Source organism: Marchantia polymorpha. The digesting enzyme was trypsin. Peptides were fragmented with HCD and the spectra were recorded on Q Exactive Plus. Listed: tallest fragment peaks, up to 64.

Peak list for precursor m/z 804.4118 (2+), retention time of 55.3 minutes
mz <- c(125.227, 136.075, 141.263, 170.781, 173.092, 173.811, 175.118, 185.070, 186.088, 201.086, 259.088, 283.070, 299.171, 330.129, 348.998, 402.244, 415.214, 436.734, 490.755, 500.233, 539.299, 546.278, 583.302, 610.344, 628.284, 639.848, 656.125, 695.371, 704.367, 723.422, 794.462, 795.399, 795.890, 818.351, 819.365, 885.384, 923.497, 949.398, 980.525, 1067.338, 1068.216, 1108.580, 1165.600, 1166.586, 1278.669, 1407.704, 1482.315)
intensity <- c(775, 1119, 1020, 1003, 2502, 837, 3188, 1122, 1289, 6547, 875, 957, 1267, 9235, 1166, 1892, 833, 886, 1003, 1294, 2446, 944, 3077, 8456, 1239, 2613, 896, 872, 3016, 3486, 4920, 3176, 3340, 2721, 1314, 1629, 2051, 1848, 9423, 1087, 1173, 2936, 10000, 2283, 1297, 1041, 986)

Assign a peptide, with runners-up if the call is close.
AEELGQGEAIAHNLR, probability 99%

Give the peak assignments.
1165.600 -> y11, 980.525 -> y9, 330.129 -> b3, 610.344 -> y5, 201.086 -> b2, 794.462 -> y7, 723.422 -> y6, 795.890 -> precursor-NH3++, 175.118 -> y1, 795.399 -> precursor-H2O++, 583.302 -> y11++, 704.367 -> y13++, 1108.580 -> y10, 639.848 -> y12++, 173.092 -> a2, 539.299 -> y4, 923.497 -> y8, 402.244 -> y3, 885.384 -> b9, 1278.669 -> y12, 500.233 -> b5, 186.088 -> GQ internal, 299.171 -> LGQ internal, 628.284 -> b6, 546.278 -> y10-NH3++, 695.371 -> y13-H2O++